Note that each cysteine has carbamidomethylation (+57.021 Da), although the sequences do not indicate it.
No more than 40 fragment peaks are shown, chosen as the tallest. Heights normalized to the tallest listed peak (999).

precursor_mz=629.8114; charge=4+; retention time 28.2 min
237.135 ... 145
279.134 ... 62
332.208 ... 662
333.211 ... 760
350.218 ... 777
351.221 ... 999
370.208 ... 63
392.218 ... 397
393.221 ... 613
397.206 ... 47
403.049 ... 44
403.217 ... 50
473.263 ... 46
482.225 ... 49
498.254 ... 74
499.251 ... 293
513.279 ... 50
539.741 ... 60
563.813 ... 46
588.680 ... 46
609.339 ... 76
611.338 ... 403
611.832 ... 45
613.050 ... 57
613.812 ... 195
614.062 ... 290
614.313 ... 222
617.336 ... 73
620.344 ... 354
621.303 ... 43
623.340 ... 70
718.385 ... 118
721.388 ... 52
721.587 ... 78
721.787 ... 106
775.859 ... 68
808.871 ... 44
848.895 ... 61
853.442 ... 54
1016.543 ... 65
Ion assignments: parent-CH4SO++++ at 613.812 | parent-CH4SO++++ 13C at 614.062 | parent-CH4SO++++ 13C2 at 614.313 | b12++ at 775.859 | y14++ at 808.871 | y8 at 853.442
Peptide: RKEPNFKCDDM[+15.9949]IIEAKKGSSF
ID confidence: toss-up, 60%

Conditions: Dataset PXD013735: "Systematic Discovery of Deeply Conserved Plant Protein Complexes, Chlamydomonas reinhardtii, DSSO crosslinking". Sample: Chlamydomonas reinhardtii. Sample details: run type: fraction series; strain: UTEX 90; material: whole-cell native extract; treatment: DSSO crosslinking (0.5 mM, 1 hour); extract: size exclusion chromatography fraction of native extract; fraction: SEC fraction 14. enzyme=chymotrypsin. These are CID spectra acquired on Orbitrap Fusion Lumos.